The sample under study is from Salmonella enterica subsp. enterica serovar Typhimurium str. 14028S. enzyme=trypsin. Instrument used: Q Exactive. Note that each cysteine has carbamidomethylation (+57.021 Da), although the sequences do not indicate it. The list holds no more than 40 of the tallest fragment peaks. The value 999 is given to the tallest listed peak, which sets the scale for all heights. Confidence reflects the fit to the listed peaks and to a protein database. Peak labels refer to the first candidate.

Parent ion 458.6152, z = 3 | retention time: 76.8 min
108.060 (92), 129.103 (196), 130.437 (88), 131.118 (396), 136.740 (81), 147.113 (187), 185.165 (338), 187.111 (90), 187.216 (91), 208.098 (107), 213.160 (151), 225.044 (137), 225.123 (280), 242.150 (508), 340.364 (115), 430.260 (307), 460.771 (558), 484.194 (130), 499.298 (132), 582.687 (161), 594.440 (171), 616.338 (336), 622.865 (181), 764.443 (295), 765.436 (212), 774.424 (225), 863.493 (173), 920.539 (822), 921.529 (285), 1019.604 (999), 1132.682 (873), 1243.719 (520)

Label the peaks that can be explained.
147.113 = y1+ +K, 764.443 = y7+, 920.539 = y9+ +GV, 460.771 = y9++, 1019.604 = y10+ +V, 1132.682 = y11+ +L, 242.150 = b2+ +LQ, 129.103 = y1-H2O+, 1243.719 = y12-NH3+, 225.123 = b2-NH3+, 185.165 = int LV-CO, 213.160 = int LV

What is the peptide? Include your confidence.
LQLVGVGYRAAVK (confidence 0.99)

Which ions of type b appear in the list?
b2.